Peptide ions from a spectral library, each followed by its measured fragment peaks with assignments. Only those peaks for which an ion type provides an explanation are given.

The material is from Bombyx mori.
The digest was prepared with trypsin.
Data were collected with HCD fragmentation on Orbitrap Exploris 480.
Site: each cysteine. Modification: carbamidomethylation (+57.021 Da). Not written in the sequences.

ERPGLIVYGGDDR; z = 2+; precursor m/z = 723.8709
155.0818 4 internal PG
158.0928 5 y1-NH3
175.1194 52 y1
269.1252 35 b2-NH3
273.1204 5 y2-NH3
286.1516 28 b2
290.1465 100 y2
381.2527 4 internal PGLI
519.2178 5 y5
581.3032 6 y11^2
659.3523 32 y12^2
666.4022 5 b6
682.2775 10 y6
714.8675 34 precursor-H2O^2
765.4677 7 b7
781.3498 12 y7
894.4372 9 y8
928.5308 4 b8
1064.5505 4 y10
1139.5979 3 b11-H2O
1157.5978 72 b11
1161.5933 52 y11
1272.6267 19 b12
Confidence in the match: 99%